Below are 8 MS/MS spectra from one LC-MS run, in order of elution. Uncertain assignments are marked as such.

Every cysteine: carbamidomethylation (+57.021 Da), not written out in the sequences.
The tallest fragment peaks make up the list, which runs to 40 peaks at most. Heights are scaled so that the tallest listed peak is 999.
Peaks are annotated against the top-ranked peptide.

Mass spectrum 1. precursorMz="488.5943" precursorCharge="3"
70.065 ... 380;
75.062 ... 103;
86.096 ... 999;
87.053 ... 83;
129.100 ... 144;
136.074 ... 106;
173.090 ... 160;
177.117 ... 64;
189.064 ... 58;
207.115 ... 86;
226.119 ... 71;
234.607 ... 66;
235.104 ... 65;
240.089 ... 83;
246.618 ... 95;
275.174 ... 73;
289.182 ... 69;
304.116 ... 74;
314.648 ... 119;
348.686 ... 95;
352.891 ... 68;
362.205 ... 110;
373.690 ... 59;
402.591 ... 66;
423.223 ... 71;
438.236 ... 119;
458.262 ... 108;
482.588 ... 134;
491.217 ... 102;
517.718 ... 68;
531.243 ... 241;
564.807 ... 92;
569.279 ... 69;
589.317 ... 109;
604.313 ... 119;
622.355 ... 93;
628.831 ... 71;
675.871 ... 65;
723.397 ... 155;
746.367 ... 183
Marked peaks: immonium P = 70.065, immonium L/I = 86.096, immonium Y = 136.074, b2 = 173.090, y3 = 275.174, y7^2 = 362.205, y4 = 438.236, y9-H2O^2 = 458.262, parent-H2O^3 = 482.588, b5 = 531.243, y6 = 622.355, y7 = 723.397
Possible peptides:
1) TAEQTPLTALYAGK (90%)
Modified residues: none | Molecular formula: C65H106N16O22 | Order not shown by the fragments: T1-A2, E3-T5, P6-L7, A9-L10, A12-K14

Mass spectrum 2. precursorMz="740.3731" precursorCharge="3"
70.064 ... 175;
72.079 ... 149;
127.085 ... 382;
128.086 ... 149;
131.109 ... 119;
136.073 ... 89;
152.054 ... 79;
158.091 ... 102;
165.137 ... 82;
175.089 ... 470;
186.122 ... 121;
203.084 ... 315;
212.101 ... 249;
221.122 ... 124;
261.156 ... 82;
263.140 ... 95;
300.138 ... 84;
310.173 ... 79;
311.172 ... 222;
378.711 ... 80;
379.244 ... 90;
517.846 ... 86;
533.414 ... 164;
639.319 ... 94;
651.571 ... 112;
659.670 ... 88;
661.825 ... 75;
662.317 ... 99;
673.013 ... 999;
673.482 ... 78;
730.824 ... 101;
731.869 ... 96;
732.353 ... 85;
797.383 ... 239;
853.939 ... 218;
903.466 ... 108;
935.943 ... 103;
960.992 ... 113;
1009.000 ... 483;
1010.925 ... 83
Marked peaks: immonium P = 70.064, immonium V = 72.079, immonium Y = 136.073, a2 = 175.089, b2 = 203.084, b3 = 300.138, y2 = 310.173, PNV internal = 311.172, y19^3 = 673.013, y14^2 = 731.869, b14-NH3^2 = 732.353, y15^2 = 797.383, y16^2 = 853.939, y17^2 = 903.466, y19^2 = 1009.000
Possible peptides:
1) AMPNVLMLRPADGNETAGAYK (90%)
Modified residues: none | Molecular formula: C95H155N27O30S2 | Order not shown by the fragments: A1-M2, L8-A19, Y20-K21

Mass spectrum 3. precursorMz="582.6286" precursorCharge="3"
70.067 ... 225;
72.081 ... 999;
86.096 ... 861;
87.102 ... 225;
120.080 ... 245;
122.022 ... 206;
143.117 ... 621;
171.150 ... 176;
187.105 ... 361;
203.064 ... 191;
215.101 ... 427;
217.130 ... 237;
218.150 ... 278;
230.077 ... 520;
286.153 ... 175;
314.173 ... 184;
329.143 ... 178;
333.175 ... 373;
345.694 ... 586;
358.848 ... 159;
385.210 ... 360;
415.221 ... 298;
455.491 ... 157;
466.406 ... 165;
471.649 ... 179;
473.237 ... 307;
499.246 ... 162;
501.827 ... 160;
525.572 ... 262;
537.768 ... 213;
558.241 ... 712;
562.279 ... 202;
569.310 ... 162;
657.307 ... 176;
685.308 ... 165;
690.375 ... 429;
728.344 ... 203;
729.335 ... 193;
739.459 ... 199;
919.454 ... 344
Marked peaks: immonium P = 70.067, immonium V = 72.081, immonium L/I = 86.096, immonium F = 120.080, a2 = 203.064, DV internal = 215.101, y2 = 218.150, ND internal = 230.077, VND internal = 329.143, y3 = 333.175, y6^2 = 345.694, DVVA internal = 385.210, DPFI internal = 473.237, b5 = 558.241, b6 = 657.307, y6 = 690.375, b7 = 728.344, y8 = 919.454
Possible peptides:
1) DDIDVVAVNDPFIDAK (90%)
Modified residues: none | Molecular formula: C77H120N18O28 | Order not shown by the fragments: D1-V5, N9-D10, P11-I13, A15-K16

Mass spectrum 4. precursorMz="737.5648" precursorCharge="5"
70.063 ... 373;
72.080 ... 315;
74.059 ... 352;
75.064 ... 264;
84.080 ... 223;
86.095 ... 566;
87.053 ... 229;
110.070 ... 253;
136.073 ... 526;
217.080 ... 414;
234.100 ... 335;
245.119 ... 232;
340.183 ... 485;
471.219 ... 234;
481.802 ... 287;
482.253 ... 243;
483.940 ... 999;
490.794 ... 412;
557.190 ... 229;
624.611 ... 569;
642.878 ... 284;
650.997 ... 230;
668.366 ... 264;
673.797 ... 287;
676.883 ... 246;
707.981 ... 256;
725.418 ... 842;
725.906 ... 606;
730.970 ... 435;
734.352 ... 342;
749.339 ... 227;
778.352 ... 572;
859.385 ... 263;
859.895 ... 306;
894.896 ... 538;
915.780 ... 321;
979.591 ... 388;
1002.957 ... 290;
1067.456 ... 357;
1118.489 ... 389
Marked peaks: immonium P = 70.063, immonium V = 72.080, y1^2 = 74.059, immonium K-NH3 = 84.080, immonium L/I = 86.095, immonium H = 110.070, immonium Y = 136.073, TD internal = 217.080, PEL internal = 340.183, y13^3 = 483.940, y12-NH3^2 = 668.366, y12^2 = 676.883, y13^2 = 725.418, b14^2 = 749.339, b16^2 = 859.385, b17^2 = 894.896, y9 = 979.591, b20^2 = 1067.456
Possible peptides:
1) KPEEIGAGDQGHMFGYATDETPELMPLTHVLATK (90%)
Modified residues: none | Molecular formula: C162H251N41O53S2 | Order not shown by the fragments: K1-F14, G15-Y16, T18-E20, E23-M25, P26-T33

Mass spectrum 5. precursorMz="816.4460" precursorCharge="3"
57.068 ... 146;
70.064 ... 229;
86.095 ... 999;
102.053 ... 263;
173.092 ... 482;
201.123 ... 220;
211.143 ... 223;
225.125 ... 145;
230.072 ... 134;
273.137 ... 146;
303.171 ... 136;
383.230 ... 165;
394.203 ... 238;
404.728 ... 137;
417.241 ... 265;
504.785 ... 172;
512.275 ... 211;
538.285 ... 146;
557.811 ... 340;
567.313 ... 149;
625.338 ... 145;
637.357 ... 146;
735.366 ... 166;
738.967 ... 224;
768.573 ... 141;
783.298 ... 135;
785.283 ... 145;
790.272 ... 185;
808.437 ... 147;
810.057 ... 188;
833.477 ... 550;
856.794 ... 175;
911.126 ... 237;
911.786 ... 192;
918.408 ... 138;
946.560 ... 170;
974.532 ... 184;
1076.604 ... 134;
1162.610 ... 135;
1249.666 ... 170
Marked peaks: immonium P = 70.064, immonium L/I = 86.095, b2 = 173.092, LS internal = 201.123, PL internal = 211.143, b4 = 383.230, y7^2 = 417.241, y4 = 538.285, y11^2 = 625.338, y5 = 637.357, y7 = 833.477, y8 = 946.560, y11 = 1249.666
Possible peptides:
1) ATPLSNTVTISLSSELPVVVEYK (90%)
Modified residues: none | Molecular formula: C110H183N25O37 | Order not shown by the fragments: A1-T2, P3-L4, S5-L12, S13-E15, P17-V18, V20-K23

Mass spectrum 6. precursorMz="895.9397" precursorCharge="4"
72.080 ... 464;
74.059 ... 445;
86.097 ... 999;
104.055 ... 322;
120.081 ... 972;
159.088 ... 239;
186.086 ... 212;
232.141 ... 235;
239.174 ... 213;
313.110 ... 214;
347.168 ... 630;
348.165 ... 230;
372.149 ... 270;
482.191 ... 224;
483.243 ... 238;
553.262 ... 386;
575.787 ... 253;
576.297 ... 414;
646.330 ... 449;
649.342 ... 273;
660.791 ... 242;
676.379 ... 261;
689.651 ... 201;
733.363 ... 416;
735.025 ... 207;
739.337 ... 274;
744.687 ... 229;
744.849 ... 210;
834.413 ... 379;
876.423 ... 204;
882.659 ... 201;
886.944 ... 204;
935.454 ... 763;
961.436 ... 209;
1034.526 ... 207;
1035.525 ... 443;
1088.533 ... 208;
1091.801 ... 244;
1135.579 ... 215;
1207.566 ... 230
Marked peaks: immonium V = 72.080, immonium T = 74.059, immonium L/I = 86.097, immonium M = 104.055, immonium F = 120.081, AN internal = 186.086, y2 = 232.141, y3 = 347.168, AGQD internal = 372.149, b10^2 = 483.243, b12^2 = 575.787, y5 = 646.330, b7 = 676.379, y6 = 733.363, y7 = 834.413, y8 = 935.454, y9 = 1034.526, y10 = 1135.579
Possible peptides:
1) HTGPGLLSMANAGQDTNGSQFFITTVTTSWLDGR (90%)
Modified residues: none | Molecular formula: C155H238N44O52S | Order not shown by the fragments: H1-L7, S8-A10, N11-A12, G13-T24, W30-L31, G33-R34

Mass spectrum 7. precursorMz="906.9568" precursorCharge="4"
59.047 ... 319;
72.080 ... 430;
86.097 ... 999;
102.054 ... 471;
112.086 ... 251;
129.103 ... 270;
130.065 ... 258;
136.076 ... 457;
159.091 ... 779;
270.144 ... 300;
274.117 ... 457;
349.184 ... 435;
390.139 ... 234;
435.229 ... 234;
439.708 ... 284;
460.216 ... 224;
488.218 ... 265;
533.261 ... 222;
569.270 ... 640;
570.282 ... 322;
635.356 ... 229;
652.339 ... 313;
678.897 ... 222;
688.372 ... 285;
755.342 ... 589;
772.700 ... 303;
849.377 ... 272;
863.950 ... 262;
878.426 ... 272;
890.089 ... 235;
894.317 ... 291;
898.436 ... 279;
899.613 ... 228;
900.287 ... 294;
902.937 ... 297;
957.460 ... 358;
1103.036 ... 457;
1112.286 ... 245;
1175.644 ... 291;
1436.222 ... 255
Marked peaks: immonium V = 72.080, immonium L/I = 86.097, immonium E = 102.054, immonium R-NH3 = 112.086, immonium Y = 136.076, immonium W = 159.091, b3-H2O = 270.144, y3 = 349.184, b4 = 435.229, y5 = 569.270, b14^2 = 688.372, y6 = 755.342
Possible peptides:
1) SSIFDAKAGIALNSNFVKLVSWYDNEWGYSSR (60%)

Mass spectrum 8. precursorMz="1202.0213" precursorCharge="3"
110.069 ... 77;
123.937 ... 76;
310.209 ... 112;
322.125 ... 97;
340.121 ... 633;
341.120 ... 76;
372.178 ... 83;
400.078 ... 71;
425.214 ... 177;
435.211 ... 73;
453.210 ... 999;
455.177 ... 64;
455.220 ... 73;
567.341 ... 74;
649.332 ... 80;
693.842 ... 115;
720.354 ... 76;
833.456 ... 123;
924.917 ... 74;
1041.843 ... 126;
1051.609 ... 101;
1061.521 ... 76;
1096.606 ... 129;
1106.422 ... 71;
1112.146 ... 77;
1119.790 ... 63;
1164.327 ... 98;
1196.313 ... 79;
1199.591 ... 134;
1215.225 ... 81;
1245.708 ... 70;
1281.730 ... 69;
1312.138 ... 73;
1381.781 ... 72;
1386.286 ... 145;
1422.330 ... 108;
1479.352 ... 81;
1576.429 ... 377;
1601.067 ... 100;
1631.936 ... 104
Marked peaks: immonium H = 110.069, b3 = 340.121, a4 = 425.214, b4 = 453.210, b6 = 649.332, b8 = 833.456, y11 = 1096.606, b21^2 = 1112.146, b24-H2O^2 = 1245.708, y14 = 1381.781, y27^2 = 1386.286, y31^2 = 1576.429, y16 = 1631.936
Possible peptides:
1) DSHIPVLAPLPIGFAVFVVHLATIPITGTGINPAR (60%)

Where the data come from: This sample is of Morus alba origin. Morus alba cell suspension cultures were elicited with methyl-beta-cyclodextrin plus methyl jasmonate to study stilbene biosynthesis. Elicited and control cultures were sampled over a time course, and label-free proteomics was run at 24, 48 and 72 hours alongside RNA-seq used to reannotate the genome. Sample details: material: suspension culture cells; extract: total protein, phenol extraction, tryptic digest; time: 24 h. The peptides result from digestion with trypsin. Acquired on 6550 iFunnel Q-TOF LC/MS with CID.